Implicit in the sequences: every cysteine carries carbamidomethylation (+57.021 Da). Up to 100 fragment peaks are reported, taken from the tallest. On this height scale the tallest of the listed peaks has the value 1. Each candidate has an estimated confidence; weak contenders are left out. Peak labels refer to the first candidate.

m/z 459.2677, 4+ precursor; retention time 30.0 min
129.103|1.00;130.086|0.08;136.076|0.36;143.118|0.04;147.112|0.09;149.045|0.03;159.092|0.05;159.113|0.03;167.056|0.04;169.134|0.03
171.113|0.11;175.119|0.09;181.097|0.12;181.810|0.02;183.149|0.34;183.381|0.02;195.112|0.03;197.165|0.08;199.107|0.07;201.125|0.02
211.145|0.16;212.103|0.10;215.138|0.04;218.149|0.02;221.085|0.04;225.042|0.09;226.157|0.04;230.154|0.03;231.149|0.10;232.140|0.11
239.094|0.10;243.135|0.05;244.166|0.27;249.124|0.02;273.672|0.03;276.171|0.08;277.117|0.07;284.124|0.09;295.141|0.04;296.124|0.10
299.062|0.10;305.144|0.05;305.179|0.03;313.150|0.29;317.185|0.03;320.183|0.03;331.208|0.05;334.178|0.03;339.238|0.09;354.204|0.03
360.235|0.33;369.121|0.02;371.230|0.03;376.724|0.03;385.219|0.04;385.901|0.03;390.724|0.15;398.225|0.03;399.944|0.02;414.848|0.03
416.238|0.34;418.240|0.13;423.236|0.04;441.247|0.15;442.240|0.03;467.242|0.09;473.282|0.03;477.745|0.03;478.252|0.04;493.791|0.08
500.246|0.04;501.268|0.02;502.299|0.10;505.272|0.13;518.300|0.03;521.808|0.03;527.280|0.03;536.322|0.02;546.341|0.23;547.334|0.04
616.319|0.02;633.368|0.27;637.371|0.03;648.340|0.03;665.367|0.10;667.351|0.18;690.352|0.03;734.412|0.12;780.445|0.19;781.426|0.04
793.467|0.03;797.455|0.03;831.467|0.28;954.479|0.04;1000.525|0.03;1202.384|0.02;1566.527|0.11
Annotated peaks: y1-H2O+ at 129.103; y8++ at 416.238; y3+ at 360.235; y8+ at 831.467; y6+ at 633.368; y5+ at 546.341; y7+ at 734.412; b8++ at 502.299; b5+ at 665.367; y1+ at 147.112; internal KPL at 339.238; b8-NH3++ at 493.791; y1-NH3+ at 130.086; a5+ at 637.371; y4++ at 230.154; b4+ at 518.300; y6++ at 317.185; b3+ at 371.230; y5++ at 273.672; b5-NH3+ at 648.340; b6+ at 793.467; b3-NH3+ at 354.204; b4-NH3+ at 501.268
Top hit: KIEFFKPLPTSSVGRK (confidence 0.99)
Molecular formula: C86H140N22O22 | Monoisotopic mass: 1833.0513 Da | Backbone bonds with an ion: 11 of 15 | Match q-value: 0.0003 | From protein: MaoC-like domain-containing protein (BJF96_g7838, A0AA44WEB5) | Order not shown by the fragments: K1-E3, P7-L8, G14-R15

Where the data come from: The sample is from Verticillium dahliae JR2. The sample: strain: JR2; material: mycelium; medium: simulated xylem medium (liquid); time: 2 days. The proteins had been digested by trypsin. Fragmentation: HCD; instrument: Q Exactive HF.